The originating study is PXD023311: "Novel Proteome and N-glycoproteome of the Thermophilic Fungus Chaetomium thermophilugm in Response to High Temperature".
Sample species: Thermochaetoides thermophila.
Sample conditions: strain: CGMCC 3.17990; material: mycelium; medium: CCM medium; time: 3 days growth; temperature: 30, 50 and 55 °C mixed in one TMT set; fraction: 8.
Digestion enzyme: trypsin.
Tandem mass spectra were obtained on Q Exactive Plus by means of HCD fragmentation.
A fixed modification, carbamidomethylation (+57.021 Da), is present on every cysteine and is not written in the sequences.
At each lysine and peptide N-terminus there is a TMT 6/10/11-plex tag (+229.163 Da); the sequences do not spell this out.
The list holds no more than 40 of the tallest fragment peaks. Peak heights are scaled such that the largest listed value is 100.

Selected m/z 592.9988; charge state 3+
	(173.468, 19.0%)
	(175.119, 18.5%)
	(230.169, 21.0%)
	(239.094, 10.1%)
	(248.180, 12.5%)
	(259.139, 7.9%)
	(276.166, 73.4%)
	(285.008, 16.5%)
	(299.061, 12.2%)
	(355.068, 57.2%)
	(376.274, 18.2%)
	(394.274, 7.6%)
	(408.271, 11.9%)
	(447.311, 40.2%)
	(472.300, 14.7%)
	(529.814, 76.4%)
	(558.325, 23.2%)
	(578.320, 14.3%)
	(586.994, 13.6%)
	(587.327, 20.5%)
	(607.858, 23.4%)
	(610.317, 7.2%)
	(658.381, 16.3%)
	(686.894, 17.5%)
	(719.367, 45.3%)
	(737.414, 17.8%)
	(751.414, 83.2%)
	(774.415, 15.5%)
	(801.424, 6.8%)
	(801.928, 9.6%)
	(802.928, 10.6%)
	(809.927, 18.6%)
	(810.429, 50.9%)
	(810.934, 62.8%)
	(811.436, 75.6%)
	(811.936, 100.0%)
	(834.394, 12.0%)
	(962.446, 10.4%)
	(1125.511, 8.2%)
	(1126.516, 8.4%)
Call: EKVQDGVTGETR - high, 99%
PTMs: only the fixed ones | Chemical formula: C69[13C]8H131N19[15N]2O26 | Monoisotopic mass: 1775.9783 Da | Matched intensity: 45% | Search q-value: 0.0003 | Source protein: Glycogen synthase kinase 3-like protein (CTHT_0061960, G0SE04) | Order not shown by the fragments: E1-V3
Peaks accounted for: 175.119 -> y1, 230.169 -> cleaved tag, 259.139 -> y2-NH3, 276.166 -> y2, 408.271 -> b3 2+, 472.300 -> b4 2+, 529.814 -> b5 2+, 558.325 -> b6 2+, 586.994 -> p-H2O 3+, 587.327 -> p-NH3 3+, 607.858 -> b7 2+, 658.381 -> b8 2+, 686.894 -> b9 2+, 719.367 -> y7, 751.414 -> b10 2+, 834.394 -> y8, 962.446 -> y9